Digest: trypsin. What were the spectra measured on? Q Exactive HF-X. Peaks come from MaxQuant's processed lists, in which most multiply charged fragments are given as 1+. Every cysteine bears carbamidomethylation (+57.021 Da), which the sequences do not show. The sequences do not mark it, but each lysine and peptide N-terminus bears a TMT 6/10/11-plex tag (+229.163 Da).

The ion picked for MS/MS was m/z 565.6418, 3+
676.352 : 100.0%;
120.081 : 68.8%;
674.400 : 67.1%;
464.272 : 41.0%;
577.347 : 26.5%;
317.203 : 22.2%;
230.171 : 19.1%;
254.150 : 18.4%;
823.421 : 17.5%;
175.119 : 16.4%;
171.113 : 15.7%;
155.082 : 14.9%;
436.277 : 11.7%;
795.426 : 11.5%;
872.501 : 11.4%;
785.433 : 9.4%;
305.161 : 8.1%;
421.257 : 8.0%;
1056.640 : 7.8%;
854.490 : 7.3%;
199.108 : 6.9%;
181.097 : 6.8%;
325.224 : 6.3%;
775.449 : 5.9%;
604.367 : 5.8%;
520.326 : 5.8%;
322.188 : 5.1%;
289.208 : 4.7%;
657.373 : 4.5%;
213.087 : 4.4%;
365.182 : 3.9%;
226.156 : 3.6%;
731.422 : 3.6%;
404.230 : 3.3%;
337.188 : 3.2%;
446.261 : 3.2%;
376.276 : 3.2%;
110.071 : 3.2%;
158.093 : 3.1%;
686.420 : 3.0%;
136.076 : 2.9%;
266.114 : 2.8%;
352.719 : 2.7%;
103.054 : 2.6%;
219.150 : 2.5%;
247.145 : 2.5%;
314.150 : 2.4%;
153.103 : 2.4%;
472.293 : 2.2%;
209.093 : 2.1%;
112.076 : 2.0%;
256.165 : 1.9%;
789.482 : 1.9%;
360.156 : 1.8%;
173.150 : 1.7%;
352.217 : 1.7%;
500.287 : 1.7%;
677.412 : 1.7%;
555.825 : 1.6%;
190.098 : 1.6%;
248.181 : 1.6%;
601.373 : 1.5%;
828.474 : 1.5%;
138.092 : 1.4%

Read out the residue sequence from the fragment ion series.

The 3+ precursor at m/z 565.6418 corresponds to a neutral mass of 1693.904 Da.

Take water plus a proton (19.018) as the start and read the y series from the C-terminus:
y1 175.119: +156.101 = R
y2 322.188: +147.069 = F
y3 421.257: +99.069 = V
y4 520.326: +99.069 = V
y5 577.347: +57.021 = G
y6 674.400: +97.053 = P
y7 775.449: +101.049 = T
y8 872.501: +97.052 = P
How far from the last y ion to MH+? 822.41 = a stretch that the mass alone does not identify

Reading from the N-terminal end, the b series starts at a proton (1.007):
b1 317.203: +316.196 = S with the terminal +229.16
b2 464.272: +147.069 = F
b4 676.352: +212.080 = a gap, perhaps D + P
b5 823.421: +147.069 = F

These singly charged ions give only part of the sequence: SF(212.080 Da)FPTPGVVFR.

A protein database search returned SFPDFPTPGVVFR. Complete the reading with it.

Gap 212.080 -> PD (212.080)
Total: 1693.903 Da calculated, 1693.904 Da from the precursor.

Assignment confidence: secure, 99%
Peak identities: {"imm. F": 120.081, "int(PG)": 155.082, "y1-NH3": 158.093, "int(PT-CO)": 171.113, "y1": 175.119, "int(PT-H2O)": 181.097, "int(PT)": 199.108, "int(PD)": 213.087, "int(VF-CO)": 219.150, "cleaved tag": 230.171, "int(VF)": 247.145, "int(PGV)": 254.150, "int(GVV)": 256.165, "a1": 289.208, "y2-NH3": 305.161, "b1": 317.203, "y2": 322.188, "int(FPD)": 360.156, "y3-NH3": 404.230, "y3": 421.257, "a2": 436.277, "b2-H2O": 446.261, "b2": 464.272, "int(PGVVF)": 500.287, "y4": 520.326, "y5": 577.347, "y6-NH3": 657.373, "y6": 674.400, "b4": 676.352, "y7": 775.449, "a5": 795.426, "b5": 823.421, "y8-H2O": 854.490, "y8": 872.501}